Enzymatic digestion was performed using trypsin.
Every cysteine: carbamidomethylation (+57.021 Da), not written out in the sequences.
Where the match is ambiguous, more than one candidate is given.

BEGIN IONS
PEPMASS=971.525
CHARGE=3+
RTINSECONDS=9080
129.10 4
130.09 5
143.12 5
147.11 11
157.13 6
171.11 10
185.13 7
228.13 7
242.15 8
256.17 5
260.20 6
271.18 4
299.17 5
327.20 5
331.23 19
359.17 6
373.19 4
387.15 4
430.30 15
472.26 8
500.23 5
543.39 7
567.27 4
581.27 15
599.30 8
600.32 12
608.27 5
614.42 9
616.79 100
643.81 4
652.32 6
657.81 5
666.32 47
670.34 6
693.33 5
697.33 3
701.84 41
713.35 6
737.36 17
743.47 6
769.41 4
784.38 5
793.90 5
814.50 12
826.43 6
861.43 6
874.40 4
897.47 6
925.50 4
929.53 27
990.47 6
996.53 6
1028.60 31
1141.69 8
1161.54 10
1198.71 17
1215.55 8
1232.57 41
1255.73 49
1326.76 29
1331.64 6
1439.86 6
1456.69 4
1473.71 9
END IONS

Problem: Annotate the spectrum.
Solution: y1 +K at 147.11 | y2 +L at 260.20 | y3 +A at 331.23 | y4 +V at 430.30 | y5 +L at 543.39 | y6 +A at 614.42 | y7 +E at 743.47 | y8 +A at 814.50 | y9 +D at 929.53 | y10 +V at 1028.60 | y11 +L at 1141.69 | y12 +G at 1198.71 | y13 +G at 1255.73 | y14 +A at 1326.76 | y15 +I at 1439.86 | b2 +VA at 171.11 | b3 +G at 228.13 | b4 +M at 359.17 | b5 +L at 472.26 | b6 +Q at 600.32 | b8 +NF at 861.43 | b9 +E at 990.47 | b11 +GN at 1161.54 | b12 +A at 1232.57 | b13 +V at 1331.64 | b15 +AA at 1473.71 | y1-H2O at 129.10 | y1-NH3 at 130.09 | b7-NH3 at 697.33 | b12-NH3 at 1215.55 | b15-NH3 at 1456.69 | a2 at 143.12 | internal AI-CO at 157.13 | internal AI at 185.13 | internal LQ at 242.15 | internal AAI at 256.17 | internal IAGG at 299.17 | internal AAIA at 327.20 | internal MLQ at 373.19 | internal DAEA at 387.15

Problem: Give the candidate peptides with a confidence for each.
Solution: VAGMLQNFEGNAVAAIAGGLVDAEALVALK (99%)

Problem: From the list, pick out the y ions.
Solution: y1, y2, y3, y4, y5, y6, y7, y8, y9, y10, y11, y12, y13, y14 and y15.

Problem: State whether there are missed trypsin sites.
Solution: There are none.

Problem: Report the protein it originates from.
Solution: NADH-ubiquinone oxidoreductase 75 kDa subunit, mitochondrial (Ndufs1, Q91VD9), residues 326 to 355.